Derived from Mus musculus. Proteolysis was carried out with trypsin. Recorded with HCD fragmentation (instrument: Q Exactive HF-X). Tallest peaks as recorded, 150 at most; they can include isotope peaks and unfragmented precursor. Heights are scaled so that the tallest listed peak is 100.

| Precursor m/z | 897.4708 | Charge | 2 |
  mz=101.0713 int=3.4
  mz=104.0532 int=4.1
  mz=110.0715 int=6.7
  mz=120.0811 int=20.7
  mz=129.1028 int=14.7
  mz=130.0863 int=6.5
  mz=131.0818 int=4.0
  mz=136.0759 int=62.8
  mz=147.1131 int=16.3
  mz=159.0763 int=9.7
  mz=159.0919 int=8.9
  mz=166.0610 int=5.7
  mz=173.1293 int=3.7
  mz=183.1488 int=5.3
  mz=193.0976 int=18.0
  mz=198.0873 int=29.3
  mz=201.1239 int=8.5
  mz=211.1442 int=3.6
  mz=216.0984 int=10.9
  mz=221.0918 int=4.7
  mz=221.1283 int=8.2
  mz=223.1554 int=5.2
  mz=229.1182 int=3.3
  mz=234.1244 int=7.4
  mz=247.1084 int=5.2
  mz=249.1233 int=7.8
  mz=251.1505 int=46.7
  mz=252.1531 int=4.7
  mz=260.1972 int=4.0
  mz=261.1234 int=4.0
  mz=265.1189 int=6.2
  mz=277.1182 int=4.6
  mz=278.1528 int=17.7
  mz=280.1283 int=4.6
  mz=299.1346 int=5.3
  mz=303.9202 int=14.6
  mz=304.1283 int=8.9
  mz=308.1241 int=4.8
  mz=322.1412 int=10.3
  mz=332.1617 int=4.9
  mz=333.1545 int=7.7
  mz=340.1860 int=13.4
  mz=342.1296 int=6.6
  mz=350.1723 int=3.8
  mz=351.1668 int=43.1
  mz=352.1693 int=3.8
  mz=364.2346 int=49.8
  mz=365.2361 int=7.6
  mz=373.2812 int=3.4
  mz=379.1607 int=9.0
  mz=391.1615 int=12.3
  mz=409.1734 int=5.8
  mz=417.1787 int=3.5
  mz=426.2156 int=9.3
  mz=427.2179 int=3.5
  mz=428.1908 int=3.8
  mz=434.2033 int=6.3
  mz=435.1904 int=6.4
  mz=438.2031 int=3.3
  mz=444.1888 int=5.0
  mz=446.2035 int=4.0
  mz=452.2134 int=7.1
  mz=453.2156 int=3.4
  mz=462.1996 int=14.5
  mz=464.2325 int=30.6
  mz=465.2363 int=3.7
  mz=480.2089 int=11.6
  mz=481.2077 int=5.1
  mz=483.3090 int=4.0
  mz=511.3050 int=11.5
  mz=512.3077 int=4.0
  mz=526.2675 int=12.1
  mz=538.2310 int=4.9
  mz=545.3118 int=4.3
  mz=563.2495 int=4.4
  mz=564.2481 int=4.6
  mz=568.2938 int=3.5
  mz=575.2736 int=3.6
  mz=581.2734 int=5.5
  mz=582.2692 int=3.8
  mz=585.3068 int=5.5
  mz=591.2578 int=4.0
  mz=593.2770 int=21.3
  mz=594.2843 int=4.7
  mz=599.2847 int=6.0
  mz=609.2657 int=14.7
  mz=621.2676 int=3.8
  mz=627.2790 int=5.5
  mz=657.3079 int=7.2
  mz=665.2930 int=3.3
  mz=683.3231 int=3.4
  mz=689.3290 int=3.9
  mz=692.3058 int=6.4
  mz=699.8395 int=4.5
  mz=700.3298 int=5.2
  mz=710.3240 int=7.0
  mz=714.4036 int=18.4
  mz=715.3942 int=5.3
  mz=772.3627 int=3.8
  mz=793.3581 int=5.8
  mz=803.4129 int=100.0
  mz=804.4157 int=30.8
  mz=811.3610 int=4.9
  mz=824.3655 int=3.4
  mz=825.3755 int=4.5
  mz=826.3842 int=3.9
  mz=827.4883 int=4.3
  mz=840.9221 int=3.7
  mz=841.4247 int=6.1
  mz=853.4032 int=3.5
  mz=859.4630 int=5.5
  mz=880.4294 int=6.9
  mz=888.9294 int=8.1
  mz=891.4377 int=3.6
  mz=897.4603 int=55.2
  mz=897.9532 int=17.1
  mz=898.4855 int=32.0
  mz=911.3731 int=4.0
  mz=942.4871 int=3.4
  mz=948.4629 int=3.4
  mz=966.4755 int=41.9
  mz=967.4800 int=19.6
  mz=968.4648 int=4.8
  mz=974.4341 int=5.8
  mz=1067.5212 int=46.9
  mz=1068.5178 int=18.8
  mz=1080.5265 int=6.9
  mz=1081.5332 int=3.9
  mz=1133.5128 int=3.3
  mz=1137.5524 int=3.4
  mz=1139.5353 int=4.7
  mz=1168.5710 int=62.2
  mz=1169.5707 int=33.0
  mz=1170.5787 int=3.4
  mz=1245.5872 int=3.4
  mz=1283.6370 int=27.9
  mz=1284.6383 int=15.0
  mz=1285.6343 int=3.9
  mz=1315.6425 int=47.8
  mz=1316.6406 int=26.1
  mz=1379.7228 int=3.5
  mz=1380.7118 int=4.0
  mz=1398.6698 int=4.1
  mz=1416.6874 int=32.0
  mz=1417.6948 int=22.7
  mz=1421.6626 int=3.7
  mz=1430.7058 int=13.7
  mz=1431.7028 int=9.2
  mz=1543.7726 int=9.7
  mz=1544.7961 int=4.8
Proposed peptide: LHLFPDEDIPEDILK (very high)
Modifications: none
Monoisotopic mass: 1792.9247 Da
Share of listed intensity explained: 25%
Bonds covered: 9 of 14
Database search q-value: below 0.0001
Source protein: Large ribosomal subunit protein uL13m (Mrpl13, Q9D1P0)
Protein's organism: Mus musculus
Observed mass: 1792.927 Da
Fragment assignments:
- y10-H2O, 1168.5710
- b3, 364.2346
- b2, 251.1505
- y10-H2O isotope, 1169.5707
- y11, 1283.6370
- Imm-F, 120.0811
- y6, 714.4036
- y1, 147.1131
- y11 isotope, 1284.6383
- y1-H2O, 129.1028
- y12, 1430.7058
- internal IPE, 340.1860
- b4, 511.3050
- y12 isotope, 1431.7028
- b3 isotope, 365.2361
- Imm-H, 110.0715
- internal PDE, 342.1296
- y1-NH3, 130.0863
- y14 2+ isotope, 841.4247
- a2, 223.1554
- b2 isotope, 252.1531
- y7, 827.4883
- a4, 483.3090
- b4 isotope, 512.3077
- y2, 260.1972
- y11 2nd isotope, 1285.6343
- b12, 1421.6626
- y14 2+, 840.9221
- internal PEDIL, 568.2938
- y10-H2O 2nd isotope, 1170.5787
- y3, 373.2812
Likely co-fragmented peptide: ASGYTFTTYPIEWMK, charge 2, m/z 897.92; its peaks: b2 159.0763, b3 216.0984, y2 278.1528, b4 379.1607, y3 464.2325, b5 480.2089, y4 593.2770, b6 627.2790, y6 803.4129, y7 966.4755, y8 1067.5212, y10 1315.6425, y11 1416.6874